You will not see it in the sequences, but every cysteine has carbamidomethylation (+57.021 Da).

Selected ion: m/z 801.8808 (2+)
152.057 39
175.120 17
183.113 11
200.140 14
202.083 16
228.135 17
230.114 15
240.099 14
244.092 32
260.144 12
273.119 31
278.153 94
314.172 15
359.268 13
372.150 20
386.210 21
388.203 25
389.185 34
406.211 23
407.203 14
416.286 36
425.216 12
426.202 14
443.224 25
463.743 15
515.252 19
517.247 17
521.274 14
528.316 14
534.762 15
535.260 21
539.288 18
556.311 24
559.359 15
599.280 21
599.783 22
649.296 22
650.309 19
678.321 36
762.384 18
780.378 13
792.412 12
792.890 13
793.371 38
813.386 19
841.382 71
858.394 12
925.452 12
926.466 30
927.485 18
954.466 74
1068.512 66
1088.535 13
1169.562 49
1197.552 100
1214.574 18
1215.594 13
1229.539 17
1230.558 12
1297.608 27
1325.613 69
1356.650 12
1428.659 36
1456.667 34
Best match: TQREYYLNEQMK [99%]
PTMs: none
Monoisotopic mass: 1601.7508 Da
Mass error: -2.3 ppm
Intensity explained: 65%
From protein: Lon protease (lon, Q5LQ83)
Organism: Ruegeria pomeroyi
Order not fixed by the main ion series: T1-Q2
Peak annotations: 1197.552 [b_9], 278.153 [y_2], 954.466 [b_7], 841.382 [b_6], 1325.613 [b_10], 1068.512 [b_8], 1169.562 [a_9], 793.371 [parent-17(2+)], 678.321 [b_5], 1428.659 [a_11], 389.185 [y_3-17], 1456.667 [b_11], 244.092 [int NE], 388.203 [y_3-18], 406.211 [y_3], 599.783 [b_9(2+)+i], 649.296 [y_5], 599.280 [b_9(2+)], 386.210 [b_3], 535.260 [y_4], 372.150 [int NEQ], 813.386 [a_6], 515.252 [b_4], 762.384 [y_6], 228.135 [int LN], 517.247 [y_4-18], 534.762 [b_8(2+)], 230.114 [b_2], 200.140 [int LN-28], 792.890 [parent-18(2+)], 260.144 [y_2-18], 925.452 [y_7]

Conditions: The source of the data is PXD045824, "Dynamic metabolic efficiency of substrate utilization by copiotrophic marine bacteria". The study's record names Alteromonas macleodii and Ruegeria pomeroyi DSS-3. Sample details: strain: DSS-3; material: cells; medium: glucose + acetate. Cleaved with trypsin. Mass spectrometer: Orbitrap Fusion.